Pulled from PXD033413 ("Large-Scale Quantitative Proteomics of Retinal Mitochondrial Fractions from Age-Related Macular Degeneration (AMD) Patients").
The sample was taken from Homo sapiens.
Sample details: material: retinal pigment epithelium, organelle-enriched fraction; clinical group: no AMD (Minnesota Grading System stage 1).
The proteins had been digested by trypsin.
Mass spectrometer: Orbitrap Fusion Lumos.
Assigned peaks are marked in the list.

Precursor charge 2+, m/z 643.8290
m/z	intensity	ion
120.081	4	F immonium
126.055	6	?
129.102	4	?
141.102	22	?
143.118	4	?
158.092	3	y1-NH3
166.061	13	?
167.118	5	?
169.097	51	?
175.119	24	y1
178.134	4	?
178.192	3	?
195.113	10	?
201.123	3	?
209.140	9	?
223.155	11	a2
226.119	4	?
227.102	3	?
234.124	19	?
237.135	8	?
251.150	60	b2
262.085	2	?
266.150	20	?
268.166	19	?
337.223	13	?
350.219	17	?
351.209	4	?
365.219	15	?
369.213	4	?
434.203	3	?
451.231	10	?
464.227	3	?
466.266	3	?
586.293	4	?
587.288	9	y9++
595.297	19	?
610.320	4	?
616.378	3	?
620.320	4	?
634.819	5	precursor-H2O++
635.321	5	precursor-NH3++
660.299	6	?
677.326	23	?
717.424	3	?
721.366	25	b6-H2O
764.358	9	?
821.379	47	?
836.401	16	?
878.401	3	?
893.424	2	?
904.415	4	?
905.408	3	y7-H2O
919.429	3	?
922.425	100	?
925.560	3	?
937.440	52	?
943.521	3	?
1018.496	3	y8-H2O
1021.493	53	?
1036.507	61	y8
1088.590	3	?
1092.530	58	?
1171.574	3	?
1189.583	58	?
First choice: IHIPDYFPER
Confidence: very likely, 85%
Mods: none
Theoretical neutral mass: 1285.6455 Da
Precursor mass error: -1.6 ppm
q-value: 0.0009
Taxon: Homo sapiens
Neutral mass: 1285.643 Da